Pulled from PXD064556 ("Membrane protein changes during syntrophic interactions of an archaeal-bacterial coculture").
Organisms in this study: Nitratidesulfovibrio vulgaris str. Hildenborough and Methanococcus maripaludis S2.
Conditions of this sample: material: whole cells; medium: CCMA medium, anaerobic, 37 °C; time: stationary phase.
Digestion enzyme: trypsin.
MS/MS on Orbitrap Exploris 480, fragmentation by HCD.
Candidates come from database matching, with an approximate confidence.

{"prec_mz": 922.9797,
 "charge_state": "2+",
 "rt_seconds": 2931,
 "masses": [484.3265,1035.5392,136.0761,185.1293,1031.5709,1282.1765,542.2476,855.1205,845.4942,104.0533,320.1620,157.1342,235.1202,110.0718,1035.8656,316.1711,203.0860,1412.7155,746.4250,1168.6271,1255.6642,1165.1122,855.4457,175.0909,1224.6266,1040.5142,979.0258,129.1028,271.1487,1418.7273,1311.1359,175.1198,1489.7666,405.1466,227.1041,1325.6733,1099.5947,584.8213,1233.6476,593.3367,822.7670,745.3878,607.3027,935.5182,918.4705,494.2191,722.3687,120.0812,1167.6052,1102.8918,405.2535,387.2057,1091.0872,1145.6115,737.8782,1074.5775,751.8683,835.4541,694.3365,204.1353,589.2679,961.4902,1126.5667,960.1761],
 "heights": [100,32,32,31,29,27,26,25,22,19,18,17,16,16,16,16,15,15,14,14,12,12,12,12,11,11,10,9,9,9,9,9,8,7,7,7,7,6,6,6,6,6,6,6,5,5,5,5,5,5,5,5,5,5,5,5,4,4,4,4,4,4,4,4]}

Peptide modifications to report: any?
No, none to report.

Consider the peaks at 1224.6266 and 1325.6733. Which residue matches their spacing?
Observed difference: 101.0467. Matching residue: threonine (T). Residue mass: 101.0477.

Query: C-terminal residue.
Lysine, symbol K.

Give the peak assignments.
ion	m/z
F immonium	120.0812
a_2+	129.1028
Y immonium	136.0761
y_2+	204.1353
b_3+	320.1620
y_5+	593.3367
y_6+	722.3687
y_7+	835.4541
y_9-H2O+	1035.5392
y_11+	1167.6052
y_12+	1224.6266
y_13+	1325.6733
y_14+	1412.7155

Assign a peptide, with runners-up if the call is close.
VGYISTGGGAFLEFLEGK
Probability correct: 99%
Not ruled out: none close
Another precursor seems to contribute: IAMASDPESLDPHMQLSGPILAYSHWVFDPLVR (4+), giving y_1+ 175.1198, b_2+ 185.1293, b_3+ 316.1711, b_4+ 387.2057, y_4+ 484.3265, b_6+ 589.2679, y_6+ 746.4250, y_7+ 845.4942, y_8+ 1031.5709, y_9+ 1168.6271, y_10+ 1255.6642, y_11+ 1418.7273, y_12+ 1489.7666